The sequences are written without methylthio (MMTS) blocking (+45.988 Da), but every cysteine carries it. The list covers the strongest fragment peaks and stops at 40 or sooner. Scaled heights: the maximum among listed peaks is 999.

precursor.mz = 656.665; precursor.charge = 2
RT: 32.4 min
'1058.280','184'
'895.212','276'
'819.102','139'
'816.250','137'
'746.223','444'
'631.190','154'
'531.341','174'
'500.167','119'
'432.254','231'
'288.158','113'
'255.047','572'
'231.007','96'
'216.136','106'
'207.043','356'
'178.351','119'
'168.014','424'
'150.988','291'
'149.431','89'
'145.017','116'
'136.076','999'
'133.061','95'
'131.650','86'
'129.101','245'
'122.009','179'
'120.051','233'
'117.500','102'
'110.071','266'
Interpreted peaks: Imm-Y at 136.076 | y2 at 255.047 | b6 at 746.223 | y1 at 168.014 | b7 at 895.212 | Imm-H at 110.071 | b8 at 1058.280 | a1 at 122.009 | b5 at 631.190
Peptide: CDQHTDCYSC - 0.99
PTMs: only the fixed ones
Monoisotopic mass: 1311.3157 Da
Bond coverage: 5 of 9
Source protein: Attractin (ATRN, O75882)
Observed mass: 1311.315 Da
Order taken from the database: C1-T5

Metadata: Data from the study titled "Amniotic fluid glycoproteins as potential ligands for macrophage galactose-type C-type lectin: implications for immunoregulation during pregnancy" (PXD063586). Taxonomy: Homo sapiens. The sample: material: amniotic fluid. Protease used: trypsin. Spectra were acquired on Orbitrap Exploris 480.